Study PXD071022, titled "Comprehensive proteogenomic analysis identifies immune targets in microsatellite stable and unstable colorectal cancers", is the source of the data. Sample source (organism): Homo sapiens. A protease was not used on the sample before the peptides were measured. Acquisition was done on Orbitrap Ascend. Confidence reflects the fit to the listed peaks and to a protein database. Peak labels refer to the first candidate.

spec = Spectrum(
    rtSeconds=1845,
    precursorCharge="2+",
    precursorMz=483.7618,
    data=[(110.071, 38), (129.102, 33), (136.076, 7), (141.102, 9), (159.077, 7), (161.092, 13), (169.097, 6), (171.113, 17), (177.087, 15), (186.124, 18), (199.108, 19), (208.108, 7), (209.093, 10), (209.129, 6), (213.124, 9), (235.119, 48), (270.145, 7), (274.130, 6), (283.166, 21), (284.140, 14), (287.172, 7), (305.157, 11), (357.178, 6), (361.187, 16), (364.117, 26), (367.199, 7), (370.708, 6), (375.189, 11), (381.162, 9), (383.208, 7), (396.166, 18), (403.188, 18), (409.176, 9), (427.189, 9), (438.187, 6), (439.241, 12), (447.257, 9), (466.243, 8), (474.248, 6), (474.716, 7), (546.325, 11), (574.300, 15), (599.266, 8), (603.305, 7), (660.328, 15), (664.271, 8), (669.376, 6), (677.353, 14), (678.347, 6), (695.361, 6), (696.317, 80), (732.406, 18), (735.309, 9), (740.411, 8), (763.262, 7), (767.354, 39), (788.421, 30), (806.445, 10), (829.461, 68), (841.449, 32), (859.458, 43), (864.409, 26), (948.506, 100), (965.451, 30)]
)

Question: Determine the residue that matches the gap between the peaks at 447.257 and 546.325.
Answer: Delta = 99.068; match: valine (V) (residue mass 99.068).

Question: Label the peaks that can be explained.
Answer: 161.09 -> y2, 447.26 -> y5, 546.33 -> y6, 732.41 -> y7, 829.46 -> y8, 235.12 -> b2, 678.35 -> b6, 439.24 -> b8²⁺, 403.19 -> b3-H2O, 603.31 -> b5-H2O, 660.33 -> b6-H2O, 788.42 -> b7-H2O, 859.46 -> b8-H2O, 287.17 -> internal-TGK, 383.21 -> internal-PWV, 669.38 -> internal-PWVTGK, 110.07 -> immonium H

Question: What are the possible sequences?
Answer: HPWVTGKAA, 99%

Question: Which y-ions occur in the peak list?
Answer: y2, y5, y6, y7 and y8.

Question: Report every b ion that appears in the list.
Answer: b2, b6 and b8.

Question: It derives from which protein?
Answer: Calcium/calmodulin-dependent protein kinase type IV (CAMK4, Q16566), residues 297 to 305.